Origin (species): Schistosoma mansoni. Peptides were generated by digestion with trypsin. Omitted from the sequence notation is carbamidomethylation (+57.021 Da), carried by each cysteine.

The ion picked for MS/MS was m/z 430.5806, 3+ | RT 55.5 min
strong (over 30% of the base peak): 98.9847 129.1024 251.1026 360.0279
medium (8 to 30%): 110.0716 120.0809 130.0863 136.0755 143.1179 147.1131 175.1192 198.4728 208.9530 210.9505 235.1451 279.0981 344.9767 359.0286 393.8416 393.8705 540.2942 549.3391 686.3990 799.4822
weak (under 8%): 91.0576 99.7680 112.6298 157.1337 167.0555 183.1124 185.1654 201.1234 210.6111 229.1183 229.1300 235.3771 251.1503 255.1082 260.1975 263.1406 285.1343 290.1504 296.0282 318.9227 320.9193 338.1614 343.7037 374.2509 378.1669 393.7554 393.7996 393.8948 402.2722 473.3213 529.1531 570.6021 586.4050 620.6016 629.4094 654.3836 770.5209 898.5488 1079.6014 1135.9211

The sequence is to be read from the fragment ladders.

The precursor has m/z 430.5806 and charge 3+, which gives a neutral mass of 1288.720 Da.

The y ions, taken from the C-terminus, build up from water plus a proton (19.018):
y1 147.1131: +128.0953 = K
y2 260.1975: +113.0844 = L/I
y4 402.2722: +142.0747 = perhaps A + A
y5 549.3391: +147.0669 = F
y6 686.3990: +137.0599 = H
y7 799.4822: +113.0832 = L/I
y8 898.5488: +99.0666 = V
Last y -> MH+ (whole peptide): 391.18 = a stretch of undetermined residues

Reading, N- to C-terminus: (391.18 Da)VLHF(142.0747 Da)LK (unresolved stretches are given as masses). L is written for L/I.

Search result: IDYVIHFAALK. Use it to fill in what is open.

391.18 = IDY (calculated 391.174)
142.0747 = AA (calculated 142.074)
Calculated mass 1288.718 Da; observed 1288.720 Da.

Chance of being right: 99%
Fragment assignments:
129.1024  y1-H2O
549.3391  y5
110.0716  imm H
136.0755  imm Y
686.3990  y6
147.1131  y1
130.0863  y1-NH3
799.4822  y7
120.0809  imm F
898.5488  y8
201.1234  a2
229.1183  b2
343.7037  y6++
290.1504  int. FAA
260.1975  y2
378.1669  int. DYV
402.2722  y4